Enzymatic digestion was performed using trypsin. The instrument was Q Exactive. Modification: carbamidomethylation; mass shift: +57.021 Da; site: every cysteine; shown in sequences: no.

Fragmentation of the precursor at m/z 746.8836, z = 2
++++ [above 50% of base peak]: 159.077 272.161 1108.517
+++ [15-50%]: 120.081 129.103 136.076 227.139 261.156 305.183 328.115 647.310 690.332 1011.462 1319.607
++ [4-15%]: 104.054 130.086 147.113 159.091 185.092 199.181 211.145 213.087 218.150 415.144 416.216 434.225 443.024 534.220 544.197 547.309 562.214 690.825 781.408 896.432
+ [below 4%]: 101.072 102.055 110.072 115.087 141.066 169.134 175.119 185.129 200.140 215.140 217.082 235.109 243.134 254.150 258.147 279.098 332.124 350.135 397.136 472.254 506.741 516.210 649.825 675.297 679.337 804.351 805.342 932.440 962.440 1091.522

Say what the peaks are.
{"147.113": "y1 +K", "218.150": "y2 +A", "305.183": "y3 +S", "434.225": "y4 +E", "547.309": "y5 +L", "781.408": "y7 +SF", "896.432": "y8 +D", "1011.462": "y9 +D", "1108.517": "y10 +P", "159.077": "b2 +SA", "272.161": "b3 +L", "129.103": "y1-H2O", "130.086": "y1-NH3", "200.140": "y2-H2O", "416.216": "y4-H2O", "141.066": "b2-H2O", "254.150": "b3-H2O", "185.092": "PD-CO internal", "185.129": "AL internal", "211.145": "LP internal", "213.087": "PD internal", "215.140": "LE-CO internal", "217.082": "ES internal", "235.109": "SF internal", "243.134": "LE internal", "328.115": "PDD internal", "332.124": "DSF-H2O internal", "350.135": "DSF internal", "415.144": "PDDS internal", "562.214": "PDDSF internal", "675.297": "PDDSFL internal", "102.055": "imm(E)", "120.081": "imm(F)"}

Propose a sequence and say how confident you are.
SALLPDDSFLESAK (confidence 99%)

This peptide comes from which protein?
DEAD/DEAH box helicase (FUT82_12490, A0AAE6M970, Treponema phagedenis), residues 515 to 528.